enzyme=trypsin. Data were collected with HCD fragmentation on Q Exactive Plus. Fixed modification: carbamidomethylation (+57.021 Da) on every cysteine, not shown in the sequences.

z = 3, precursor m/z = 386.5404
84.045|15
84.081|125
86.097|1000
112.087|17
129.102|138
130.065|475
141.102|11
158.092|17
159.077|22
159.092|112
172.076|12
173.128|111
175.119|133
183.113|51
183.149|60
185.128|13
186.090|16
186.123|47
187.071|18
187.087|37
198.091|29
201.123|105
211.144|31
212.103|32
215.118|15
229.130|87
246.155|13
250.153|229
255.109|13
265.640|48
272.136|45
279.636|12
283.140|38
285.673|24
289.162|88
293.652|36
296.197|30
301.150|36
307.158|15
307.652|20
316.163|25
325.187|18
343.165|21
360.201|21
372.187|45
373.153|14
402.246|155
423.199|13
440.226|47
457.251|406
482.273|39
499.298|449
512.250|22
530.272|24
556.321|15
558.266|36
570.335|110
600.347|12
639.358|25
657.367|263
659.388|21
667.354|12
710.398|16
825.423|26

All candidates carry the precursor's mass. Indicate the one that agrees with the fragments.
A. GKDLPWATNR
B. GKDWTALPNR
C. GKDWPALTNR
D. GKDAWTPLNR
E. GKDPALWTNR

D
Count of matched b and y ions: 4 for A, 8 for B, 4 for C, 11 for D and 4 for E.

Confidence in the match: 0.99
Assigned peaks:
  175.119 y1
  289.162 y2
  402.246 y3
  499.298 y4
  250.153 y4++
  600.347 y5
  186.123 b2
  301.150 b3
  372.187 b4
  558.266 b5
  279.636 b5++
  158.092 y1-NH3
  272.136 y2-NH3
  482.273 y4-NH3
  283.140 b3-H2O
  530.272 a5
  159.077 internal DA-CO
  183.149 internal PL-CO
  187.071 internal DA
  211.144 internal PL
  325.187 internal PLN
  373.153 internal DAW
  84.081 immonium K-NH3
  86.097 immonium L/I
  112.087 immonium R-NH3
  159.092 immonium W
Another precursor seems to contribute: ISLPNAR (2+, m/z 385.73): b2 201.123, y2 246.155, y3 360.201, y4 457.251, y5 570.335, y6 657.367